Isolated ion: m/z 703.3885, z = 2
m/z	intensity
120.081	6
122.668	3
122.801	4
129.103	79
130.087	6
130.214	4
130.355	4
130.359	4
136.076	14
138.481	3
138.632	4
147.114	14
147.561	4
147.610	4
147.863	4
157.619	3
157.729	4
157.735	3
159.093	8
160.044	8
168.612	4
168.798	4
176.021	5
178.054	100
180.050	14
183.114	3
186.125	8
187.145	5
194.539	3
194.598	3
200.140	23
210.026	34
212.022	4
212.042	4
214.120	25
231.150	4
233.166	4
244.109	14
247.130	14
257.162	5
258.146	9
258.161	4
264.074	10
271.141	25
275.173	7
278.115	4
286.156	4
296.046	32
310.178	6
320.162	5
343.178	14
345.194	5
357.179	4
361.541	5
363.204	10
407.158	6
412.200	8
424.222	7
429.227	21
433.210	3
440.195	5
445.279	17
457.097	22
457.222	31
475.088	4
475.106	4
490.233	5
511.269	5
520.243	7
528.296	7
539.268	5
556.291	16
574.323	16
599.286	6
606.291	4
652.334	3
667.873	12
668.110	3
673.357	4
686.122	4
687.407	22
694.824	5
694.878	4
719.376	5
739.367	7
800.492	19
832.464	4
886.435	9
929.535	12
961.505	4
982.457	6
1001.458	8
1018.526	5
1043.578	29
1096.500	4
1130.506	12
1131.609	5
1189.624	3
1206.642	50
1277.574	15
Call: AKYNEIIEGLQK (prob. 99%)
Calculated mass: 1404.7613 Da | Precursor mass error: +0.8 ppm | Share of listed intensity explained: 38% | Cleavages seen: 11 of 11 | Measured neutral mass: 1404.762 Da
Fragment matches: y1-H2O = 129.103; y1-NH3 = 130.087; Y immonium = 136.076; y1 = 147.114; b2-NH3 = 183.114; b2 = 200.140; y2-H2O = 257.162; y2-NH3 = 258.146; y2 = 275.173; b3-H2O = 345.194; NEI internal = 357.179; b3 = 363.204; YNE internal = 407.158; y4 = 445.279; YNEI internal = 520.243; y5 = 574.323; b5 = 606.291; y11++ = 667.873; y6 = 687.407; p-NH3++ = 694.878; b6 = 719.376; y7 = 800.492; b7 = 832.464; y8 = 929.535; b8 = 961.505; b9 = 1018.526; y9 = 1043.578; b10 = 1131.609; y10-NH3 = 1189.624; y10 = 1206.642

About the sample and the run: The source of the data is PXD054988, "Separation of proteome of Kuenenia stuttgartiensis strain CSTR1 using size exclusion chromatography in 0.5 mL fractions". The sample under study is from Candidatus Kuenenia stuttgartensis. The sample: run type: fraction series; strain: CSTR1; material: cell extract; extract: size exclusion fraction F4 (0.5 mL); fraction: F4. The protein sample was treated with trypsin for digestion. Precursors were fragmented using HCD; instrument: Orbitrap Fusion.